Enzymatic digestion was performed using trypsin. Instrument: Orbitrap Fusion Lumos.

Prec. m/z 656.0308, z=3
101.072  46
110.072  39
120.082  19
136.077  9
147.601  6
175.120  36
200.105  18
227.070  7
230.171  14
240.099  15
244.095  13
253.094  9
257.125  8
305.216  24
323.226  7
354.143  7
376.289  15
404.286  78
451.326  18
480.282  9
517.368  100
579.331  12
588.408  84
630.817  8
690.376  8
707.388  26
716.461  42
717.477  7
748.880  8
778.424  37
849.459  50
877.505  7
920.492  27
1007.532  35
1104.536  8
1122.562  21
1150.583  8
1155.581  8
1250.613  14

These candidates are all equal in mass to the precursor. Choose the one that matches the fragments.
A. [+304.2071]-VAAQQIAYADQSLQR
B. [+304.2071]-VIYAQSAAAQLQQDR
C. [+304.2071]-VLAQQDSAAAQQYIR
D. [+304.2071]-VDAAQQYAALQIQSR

C fits best.

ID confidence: 0.99
Peak labels: 517.37 [b2], 588.41 [b3], 404.29 [b1], 849.46 [y7], 101.07 [imm(Q)], 716.46 [b4], 778.42 [y6], 175.12 [y1], 1007.53 [y9], 920.49 [y8], 707.39 [y5], 305.22 [whole tag], 1122.56 [y10], 200.11 [int(AQ)], 376.29 [a1], 1250.61 [y11], 244.10 [int(QD)], 579.33 [y4], 136.08 [imm(Y)], 1104.54 [y10-H2O], 257.13 [int(QQ)]